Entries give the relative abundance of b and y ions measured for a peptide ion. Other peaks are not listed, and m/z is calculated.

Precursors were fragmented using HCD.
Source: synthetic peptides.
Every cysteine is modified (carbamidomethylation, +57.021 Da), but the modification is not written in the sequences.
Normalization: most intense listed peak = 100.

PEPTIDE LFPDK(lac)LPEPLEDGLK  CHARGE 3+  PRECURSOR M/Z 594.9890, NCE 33
(147.113,18) y1
(159.113,2) y3(2+)
(260.197,6) y2
(261.160,28) b2
(317.218,20) y3
(337.181,6) b5(2+)
(358.213,2) b3
(386.216,41) y7(2+)
(561.288,2) y5
(674.372,21) y6
(771.425,100) y7

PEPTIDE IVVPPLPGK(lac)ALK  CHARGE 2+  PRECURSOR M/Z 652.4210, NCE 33
(147.113,20) y1
(213.160,48) b2
(260.197,2) y2
(312.228,3) b3
(343.216,2) y6(2+)
(448.284,12) y8(2+)
(496.811,100) y9(2+)
(685.424,36) y6
(798.508,7) y7
(895.561,32) y8
(992.614,59) y9
(1091.682,5) y10

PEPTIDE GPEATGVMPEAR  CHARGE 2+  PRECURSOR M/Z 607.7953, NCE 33
(155.081,42) b2
(175.119,100) y1
(246.156,16) y2
(284.124,22) b3
(355.161,13) b4
(380.195,5) y7(2+)
(472.251,22) y4
(603.292,17) y5
(702.360,7) y6
(759.382,50) y7
(860.429,52) y8
(931.467,28) y9
(1060.509,11) y10

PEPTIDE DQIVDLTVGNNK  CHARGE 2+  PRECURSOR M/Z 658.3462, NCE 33
(147.113,5) y1
(244.093,100) b2
(261.156,6) y2
(357.177,22) b3
(375.199,6) y3
(432.220,26) y4
(456.245,2) b4
(531.289,14) y5
(571.272,1) b5
(632.336,17) y6
(684.356,1) b6
(745.420,12) y7
(860.447,33) y8
(941.494,3) b9
(959.516,39) y9
(1072.600,16) y10

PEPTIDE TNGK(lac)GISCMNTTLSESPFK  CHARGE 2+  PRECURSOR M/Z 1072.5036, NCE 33
(147.113,33) y1
(216.098,32) b2
(273.119,51) b3
(294.181,23) y2
(391.234,100) y3
(473.235,15) b4
(478.266,82) y4
(530.257,17) b5
(607.309,18) y5
(643.341,6) b6
(694.341,83) y6
(807.425,34) y7
(908.472,33) y8
(964.958,6) y17(2+)
(1009.520,28) y9
(1123.563,30) y10
(1254.604,27) y11
(1671.772,5) y15

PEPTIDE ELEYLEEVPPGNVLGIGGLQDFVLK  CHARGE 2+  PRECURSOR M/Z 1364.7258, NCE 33
(147.113,6) y1
(243.134,37) b2
(260.197,10) y2
(359.265,5) y3
(372.177,46) b3
(506.334,9) y4
(535.240,34) b4
(621.361,3) y5
(648.324,16) b5
(749.419,7) y6
(777.367,15) b6
(862.491,33) y17(2+)
(862.503,33) y7
(906.409,12) b7
(919.525,3) y8
(976.546,30) y9
(1089.630,7) y10
(1146.652,21) y11
(1259.736,12) y12
(1358.804,3) y13
(1529.869,13) y15
(1626.921,12) y16
(1723.974,100) y17
(1823.043,4) y18

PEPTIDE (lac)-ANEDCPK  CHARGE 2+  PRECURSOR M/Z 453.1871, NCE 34
(144.066,100) b1
(147.113,30) y1
(244.166,23) y2
(258.108,27) b2

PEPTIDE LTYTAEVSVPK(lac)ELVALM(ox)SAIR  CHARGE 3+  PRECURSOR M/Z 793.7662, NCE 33
(175.119,54) y1
(215.139,21) b2
(288.203,15) y2
(359.240,7) y3
(446.272,23) y4
(479.250,8) b4
(550.287,10) b5
(593.308,38) y5
(631.337,5) b11(2+)
(679.330,14) b6
(706.392,40) y6
(708.400,67) y12(2+)
(777.429,100) y7
(876.497,56) y8
(964.499,10) b9
(989.581,36) y9
(1118.624,45) y10
(1318.740,10) y11
(1415.793,38) y12

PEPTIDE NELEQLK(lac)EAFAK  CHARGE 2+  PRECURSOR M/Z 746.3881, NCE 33
(147.113,100) y1
(244.093,24) b2
(357.177,66) b3
(486.219,53) b4
(614.278,59) b5
(727.362,53) b6
(1377.726,12) y11

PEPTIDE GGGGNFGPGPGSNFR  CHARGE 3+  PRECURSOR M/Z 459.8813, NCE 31
(115.050,48) b2
(172.072,19) b3
(175.119,36) y1
(229.093,14) b4
(322.187,8) y2
(339.172,100) y6(2+)
(343.136,13) b5
(367.683,14) y7(2+)
(416.209,82) y8(2+)
(436.230,30) y3
(444.720,12) y9(2+)
(490.204,12) b6
(518.254,1) y10(2+)
(523.262,34) y4
(547.226,16) b7
(580.284,92) y5
(603.786,2) y12(2+)
(644.279,2) b8
(677.337,100) y6
(701.300,10) b9
(734.358,99) y7
(831.411,25) y8
(888.432,12) y9
(1035.501,1) y10